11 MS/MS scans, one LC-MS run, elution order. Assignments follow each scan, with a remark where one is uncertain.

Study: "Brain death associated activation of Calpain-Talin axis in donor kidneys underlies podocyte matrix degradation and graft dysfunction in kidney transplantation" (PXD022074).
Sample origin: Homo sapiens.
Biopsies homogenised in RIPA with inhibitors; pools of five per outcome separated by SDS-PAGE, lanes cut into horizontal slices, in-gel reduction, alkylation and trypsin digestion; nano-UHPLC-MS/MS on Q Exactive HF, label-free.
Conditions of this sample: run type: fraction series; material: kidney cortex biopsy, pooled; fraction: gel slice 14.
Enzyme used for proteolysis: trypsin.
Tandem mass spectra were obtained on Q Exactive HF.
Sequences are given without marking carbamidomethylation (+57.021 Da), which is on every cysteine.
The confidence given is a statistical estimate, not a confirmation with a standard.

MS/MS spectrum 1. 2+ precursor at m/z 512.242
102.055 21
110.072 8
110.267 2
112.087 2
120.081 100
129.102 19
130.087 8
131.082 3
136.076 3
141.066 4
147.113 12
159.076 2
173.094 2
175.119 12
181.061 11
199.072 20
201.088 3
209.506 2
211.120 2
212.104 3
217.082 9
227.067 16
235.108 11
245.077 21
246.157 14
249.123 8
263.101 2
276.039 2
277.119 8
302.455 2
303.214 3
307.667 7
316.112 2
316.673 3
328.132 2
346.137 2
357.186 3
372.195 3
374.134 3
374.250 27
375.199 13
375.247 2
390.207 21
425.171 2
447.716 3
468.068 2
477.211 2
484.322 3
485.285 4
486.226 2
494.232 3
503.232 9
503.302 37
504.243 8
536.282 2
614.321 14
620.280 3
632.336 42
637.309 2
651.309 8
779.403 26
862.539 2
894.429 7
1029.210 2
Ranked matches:
* EDFEEARK | 99%
Ion assignments: a1 102.055 | imm R-NH3 112.087 | imm F 120.081 | y1-H2O 129.102 | y1-NH3 130.087 | y1 147.113 | internal-EA-CO 173.094 | internal-EA 201.088 | a2 217.082 | b2-H2O 227.067 | internal-DF-CO 235.108 | b2 245.077 | internal-FE-CO 249.123 | internal-DF 263.101 | internal-FE 277.119 | y2 303.214 | y5-H2O^2 307.667 | y5^2 316.673 | internal-EAR 357.186 | b3-H2O 374.134 | y3 374.250 | y6^2 390.207 | y7^2 447.716 | y4-H2O 485.285 | parent-H2O^2 503.232 | y4 503.302 | y5-H2O 614.321 | y5 632.336 | y6 779.403 | y7 894.429

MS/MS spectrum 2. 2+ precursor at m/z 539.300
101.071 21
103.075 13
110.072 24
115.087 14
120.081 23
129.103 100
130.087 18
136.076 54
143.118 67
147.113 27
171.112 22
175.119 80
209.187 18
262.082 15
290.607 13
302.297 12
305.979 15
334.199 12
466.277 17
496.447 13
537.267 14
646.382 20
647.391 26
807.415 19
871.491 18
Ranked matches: unidentified

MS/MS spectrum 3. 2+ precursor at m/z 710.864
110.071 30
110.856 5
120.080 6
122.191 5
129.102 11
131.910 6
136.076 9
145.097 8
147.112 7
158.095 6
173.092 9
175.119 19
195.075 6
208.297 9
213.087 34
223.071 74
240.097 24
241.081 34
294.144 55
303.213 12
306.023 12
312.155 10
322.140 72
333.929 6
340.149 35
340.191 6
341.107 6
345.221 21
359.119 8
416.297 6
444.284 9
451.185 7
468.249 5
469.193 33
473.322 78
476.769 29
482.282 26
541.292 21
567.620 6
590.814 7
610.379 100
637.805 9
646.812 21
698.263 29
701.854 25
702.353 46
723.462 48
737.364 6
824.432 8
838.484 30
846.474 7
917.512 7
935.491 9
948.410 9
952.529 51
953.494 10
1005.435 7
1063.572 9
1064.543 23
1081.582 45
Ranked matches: none found

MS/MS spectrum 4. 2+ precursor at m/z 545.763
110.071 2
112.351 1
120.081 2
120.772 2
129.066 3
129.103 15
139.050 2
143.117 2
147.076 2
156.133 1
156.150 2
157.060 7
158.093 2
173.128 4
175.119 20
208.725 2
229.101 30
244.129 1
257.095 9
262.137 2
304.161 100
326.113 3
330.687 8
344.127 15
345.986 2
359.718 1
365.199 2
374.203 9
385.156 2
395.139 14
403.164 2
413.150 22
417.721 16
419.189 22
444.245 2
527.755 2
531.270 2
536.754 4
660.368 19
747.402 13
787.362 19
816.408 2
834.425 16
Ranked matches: none found

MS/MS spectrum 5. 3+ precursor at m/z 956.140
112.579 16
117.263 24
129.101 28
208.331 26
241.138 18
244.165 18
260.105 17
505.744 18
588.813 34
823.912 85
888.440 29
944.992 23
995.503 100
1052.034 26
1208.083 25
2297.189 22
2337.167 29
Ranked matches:
* VCKDM[Oxidation]NLTLEPEIMPAATDNRYIR | 90%
Ion assignments: b2 260.105 | y10^2 588.813 | y14^2 823.912 | y15^2 888.440 | y16^2 944.992 | y17^2 995.503 | y18^2 1052.034

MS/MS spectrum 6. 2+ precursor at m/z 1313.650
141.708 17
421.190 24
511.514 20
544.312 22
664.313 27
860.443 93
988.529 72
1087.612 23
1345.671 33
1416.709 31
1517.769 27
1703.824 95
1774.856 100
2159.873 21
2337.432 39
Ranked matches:
* ASVYGQFVAGETAEEVKGCVQQLR | 90%
Ion assignments: y4 544.312 | y7 860.443 | y8 988.529 | y9 1087.612 | y11 1345.671 | y12 1416.709 | y13 1517.769 | y15 1703.824 | y16 1774.856

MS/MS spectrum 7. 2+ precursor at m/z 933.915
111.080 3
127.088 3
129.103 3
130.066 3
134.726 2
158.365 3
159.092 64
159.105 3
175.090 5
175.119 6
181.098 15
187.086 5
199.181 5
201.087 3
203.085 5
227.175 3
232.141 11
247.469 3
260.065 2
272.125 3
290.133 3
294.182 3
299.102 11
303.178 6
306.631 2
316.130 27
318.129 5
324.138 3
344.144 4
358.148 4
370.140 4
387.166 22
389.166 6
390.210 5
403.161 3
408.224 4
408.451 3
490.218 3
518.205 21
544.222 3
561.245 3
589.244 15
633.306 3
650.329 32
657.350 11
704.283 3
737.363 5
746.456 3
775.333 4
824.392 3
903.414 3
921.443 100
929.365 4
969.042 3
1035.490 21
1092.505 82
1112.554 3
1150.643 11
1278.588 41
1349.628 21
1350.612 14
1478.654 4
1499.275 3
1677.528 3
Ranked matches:
* AMWEAWGNPSSPYSAGR | 99%
Ion assignments: imm W 159.092 | a2 175.090 | y1 175.119 | internal-EA 201.087 | b2 203.085 | y2 232.141 | internal-PSS 272.125 | internal-MW-CO 290.133 | y3 303.178 | internal-WE 316.130 | internal-MW 318.129 | internal-WEA 387.166 | b3 389.166 | y4 390.210 | b4 518.205 | b5 589.244 | y6-NH3 633.306 | y6 650.329 | y7 737.363 | b6 775.333 | y8 824.392 | y9 921.443 | b8-NH3 929.365 | y10 1035.490 | y11 1092.505 | y12 1278.588 | y13 1349.628 | y14 1478.654

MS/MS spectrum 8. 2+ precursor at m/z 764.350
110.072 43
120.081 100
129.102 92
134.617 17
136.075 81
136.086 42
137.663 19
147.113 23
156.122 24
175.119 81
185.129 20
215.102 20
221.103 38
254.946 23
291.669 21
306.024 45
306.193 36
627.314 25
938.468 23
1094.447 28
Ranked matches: no reliable match

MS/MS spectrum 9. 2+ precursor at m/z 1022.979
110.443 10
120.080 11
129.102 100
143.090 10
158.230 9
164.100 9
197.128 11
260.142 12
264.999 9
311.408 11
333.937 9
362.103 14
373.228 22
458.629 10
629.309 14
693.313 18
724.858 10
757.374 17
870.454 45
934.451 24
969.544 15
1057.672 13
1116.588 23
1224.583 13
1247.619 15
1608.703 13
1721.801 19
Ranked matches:
* MKIDDMMFVLQGQWM[Oxidation]R | 90%
Ion assignments: imm F 120.080 | b2 260.142 | internal-DDM 362.103 | b3 373.228 | y5 693.313 | y6-CH4SO 757.374 | y7-CH4SO 870.454 | y7 934.451 | y9-CH4SO 1116.588 | b10 1224.583 | y14-CH4SO 1721.801

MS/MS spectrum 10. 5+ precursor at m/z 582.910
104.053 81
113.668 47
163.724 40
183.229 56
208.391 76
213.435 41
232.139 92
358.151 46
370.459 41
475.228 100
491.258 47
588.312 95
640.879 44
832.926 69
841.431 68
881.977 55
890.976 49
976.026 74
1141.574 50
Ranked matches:
* SRPHDNIVISPHGIASVLGMLQLGADGR | 60%
Ion assignments: imm M 104.053 | y2 232.139 | y5 475.228 | y6 588.312 | b16-NH3^2 832.926 | b16^2 841.431 | b17-H2O^2 881.977 | b17^2 890.976 | b19^2 976.026

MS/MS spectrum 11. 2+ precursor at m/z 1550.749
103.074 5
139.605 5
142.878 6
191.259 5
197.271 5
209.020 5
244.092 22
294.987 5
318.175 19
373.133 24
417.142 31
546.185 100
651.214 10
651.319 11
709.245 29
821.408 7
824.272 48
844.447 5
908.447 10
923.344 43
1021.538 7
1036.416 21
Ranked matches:
* [Acetyl]-MNEEYDVIVLGTGLTECILSGIM[Oxidation]SVNGK | 90%
Ion assignments: internal-NE 244.092 | y3 318.175 | internal-NEE 373.133 | b3 417.142 | b4 546.185 | b5 709.245 | y8 821.408 | b6 824.272 | y9-CH4SO 844.447 | y9 908.447 | b7 923.344 | y10 1021.538 | b8 1036.416